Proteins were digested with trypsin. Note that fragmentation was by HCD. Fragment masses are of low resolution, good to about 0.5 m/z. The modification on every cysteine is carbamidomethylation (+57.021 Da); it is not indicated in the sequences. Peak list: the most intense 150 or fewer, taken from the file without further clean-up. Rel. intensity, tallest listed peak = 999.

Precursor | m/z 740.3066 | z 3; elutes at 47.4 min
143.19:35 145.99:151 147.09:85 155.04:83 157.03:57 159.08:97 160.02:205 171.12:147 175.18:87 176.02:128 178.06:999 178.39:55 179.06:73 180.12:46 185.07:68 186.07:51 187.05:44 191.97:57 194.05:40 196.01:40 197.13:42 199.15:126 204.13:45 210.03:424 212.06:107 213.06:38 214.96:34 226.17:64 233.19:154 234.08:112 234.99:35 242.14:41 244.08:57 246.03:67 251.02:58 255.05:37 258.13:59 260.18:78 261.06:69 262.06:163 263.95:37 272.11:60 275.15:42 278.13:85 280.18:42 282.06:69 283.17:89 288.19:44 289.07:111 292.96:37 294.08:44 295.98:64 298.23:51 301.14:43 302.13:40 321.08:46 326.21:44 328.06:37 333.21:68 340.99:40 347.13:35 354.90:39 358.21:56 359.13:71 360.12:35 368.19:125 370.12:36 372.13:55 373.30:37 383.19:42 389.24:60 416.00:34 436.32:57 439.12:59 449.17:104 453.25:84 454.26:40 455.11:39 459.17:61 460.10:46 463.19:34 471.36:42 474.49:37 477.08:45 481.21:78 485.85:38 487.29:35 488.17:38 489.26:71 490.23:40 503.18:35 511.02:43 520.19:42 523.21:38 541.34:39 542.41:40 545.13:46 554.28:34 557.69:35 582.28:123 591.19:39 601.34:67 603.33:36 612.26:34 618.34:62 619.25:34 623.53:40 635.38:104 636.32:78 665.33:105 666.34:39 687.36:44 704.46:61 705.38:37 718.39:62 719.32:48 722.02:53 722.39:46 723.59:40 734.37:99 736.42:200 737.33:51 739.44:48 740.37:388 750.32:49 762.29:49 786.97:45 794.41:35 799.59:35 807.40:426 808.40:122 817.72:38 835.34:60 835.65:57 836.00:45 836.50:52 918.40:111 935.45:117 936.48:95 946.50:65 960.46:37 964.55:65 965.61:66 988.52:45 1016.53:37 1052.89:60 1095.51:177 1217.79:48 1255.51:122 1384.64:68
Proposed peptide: TPPSPGQAVECCQGDWCNR [99%]
Modifications: only the fixed ones
Elemental formula: C89H135N29O32S3
Calculated monoisotopic mass: 2217.8990 Da
Error: -0.5 ppm
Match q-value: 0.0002
Neutral mass: 2217.898 Da
Assignments: y1 at 175.18 | y2 at 289.07 | y3 at 449.17 | y4 at 635.38 | y5 at 750.32 | y6 at 807.40 | y7 at 935.45 | y8 at 1095.51 | y9 at 1255.51 | b2 at 199.15 | b4 at 383.19 | b7 at 665.33 | b8 at 736.42 | b10 at 964.55 | y7-NH3 at 918.40 | b3-H2O at 278.13 | b8-H2O at 718.39 | a2 at 171.12 | prec-H2O 3+ at 734.37 | imm(W) at 159.08 | b7 isotope at 666.34 | b8 isotope at 737.33 | y6 isotope at 808.40